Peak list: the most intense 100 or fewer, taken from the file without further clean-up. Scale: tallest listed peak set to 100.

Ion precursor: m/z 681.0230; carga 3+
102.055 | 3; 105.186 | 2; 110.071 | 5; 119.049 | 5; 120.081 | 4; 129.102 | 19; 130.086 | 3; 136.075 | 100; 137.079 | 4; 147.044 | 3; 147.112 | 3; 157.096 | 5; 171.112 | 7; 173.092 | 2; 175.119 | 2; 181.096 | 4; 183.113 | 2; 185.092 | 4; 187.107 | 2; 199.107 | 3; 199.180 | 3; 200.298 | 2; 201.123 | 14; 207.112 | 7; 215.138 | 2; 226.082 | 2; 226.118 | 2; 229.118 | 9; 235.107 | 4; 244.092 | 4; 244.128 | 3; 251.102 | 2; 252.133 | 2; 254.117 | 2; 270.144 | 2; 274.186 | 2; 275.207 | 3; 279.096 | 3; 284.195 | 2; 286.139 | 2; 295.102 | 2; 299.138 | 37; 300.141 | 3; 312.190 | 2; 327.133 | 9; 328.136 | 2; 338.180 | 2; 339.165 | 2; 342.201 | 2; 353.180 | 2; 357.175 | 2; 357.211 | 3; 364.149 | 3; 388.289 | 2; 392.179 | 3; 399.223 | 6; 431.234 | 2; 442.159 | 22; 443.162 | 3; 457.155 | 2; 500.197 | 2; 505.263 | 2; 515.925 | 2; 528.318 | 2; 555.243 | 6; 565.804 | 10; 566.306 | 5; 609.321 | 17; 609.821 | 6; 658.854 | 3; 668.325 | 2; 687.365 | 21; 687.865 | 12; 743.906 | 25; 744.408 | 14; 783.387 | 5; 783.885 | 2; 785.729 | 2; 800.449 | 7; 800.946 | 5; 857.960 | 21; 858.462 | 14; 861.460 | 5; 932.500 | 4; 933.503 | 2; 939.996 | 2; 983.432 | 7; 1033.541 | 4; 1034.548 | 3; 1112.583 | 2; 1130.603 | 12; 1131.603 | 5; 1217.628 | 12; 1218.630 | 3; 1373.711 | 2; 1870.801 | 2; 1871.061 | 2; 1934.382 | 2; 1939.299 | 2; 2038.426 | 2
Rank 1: YYDILGVSPTATENELKK (prob. 99%)
Formula: C92H145N21O31
Calculated mass: 2040.0415 Da
Precursor error: +2.8 ppm
Share of listed intensity explained: 85%
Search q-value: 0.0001
Source protein: BMA-DNJ-12 (bma-dnj-12, A0A0K0JCH0)
Taxon: Brugia malayi
Precursor neutral mass: 2040.047 Da
Residues whose order the peaks leave open: T12-E15
What each peak is: 102.06 -> Imm-E | 129.10 -> y1-H2O | 130.09 -> y1-NH3 | 136.08 -> Imm-Y | 137.08 -> Imm-Y M+1 | 147.11 -> y1 | 157.10 -> int(GV) | 171.11 -> int(LG) | 173.09 -> int(TA) | 181.10 -> int(PT-H2O) | 185.09 -> int(SP) | 187.11 -> int(VS) | 199.11 -> int(PT) | 201.12 -> int(DI-CO) | 226.08 -> int(EN-H2O) | 226.12 -> int(GVS-H2O) | 229.12 -> int(DI) | 244.09 -> int(EN) | 244.13 -> int(GVS) | 251.10 -> int(YD-CO) | 252.13 -> int(PTA-H2O) | 270.14 -> int(PTA) | 275.21 -> y2 | 279.10 -> int(YD) | 284.20 -> int(ILG) | 286.14 -> int(SPT) | 299.14 -> a2 | 300.14 -> a2 M+1 | 327.13 -> b2 | 328.14 -> b2 M+1 | 339.17 -> int(NEL-H2O) | 342.20 -> int(DIL) | 357.18 -> int(NEL) | 357.21 -> int(LGVS) | 388.29 -> y3 | 392.18 -> int(YDI) | 399.22 -> int(DILG) | 431.23 -> y7(2+) | 442.16 -> b3 | 443.16 -> b3 M+1 | 505.26 -> int(YDIL) | 555.24 -> b4 | 565.80 -> y10(2+) | 566.31 -> y10(2+) M+1 | 609.32 -> y11(2+) | 609.82 -> y11(2+) M+1 | 658.85 -> y12(2+) | 668.33 -> b5 | 687.37 -> y13(2+) | 687.87 -> y13(2+) M+1 | 743.91 -> y14(2+) | 744.41 -> y14(2+) M+1 | 800.45 -> y15(2+) | 800.95 -> y15(2+) M+1 | 857.96 -> y16(2+) | 858.46 -> y16(2+) M+1 | 861.46 -> y7 | 932.50 -> y8 | 933.50 -> y8 M+1 | 1033.54 -> y9 | 1034.55 -> y9 M+1 | 1112.58 -> y10-H2O | 1130.60 -> y10 | 1131.60 -> y10 M+1 | 1217.63 -> y11 | 1218.63 -> y11 M+1 | 1373.71 -> y13

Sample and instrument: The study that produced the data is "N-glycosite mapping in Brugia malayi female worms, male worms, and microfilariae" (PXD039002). Biological source: Brugia malayi. Conditions of this sample: material: whole worms; time: adult male; treatment: PNGase F deglycosylation in 18O water; extract: total tryptic peptides (no enrichment). The digesting enzyme was trypsin. Spectrometer: Q Exactive.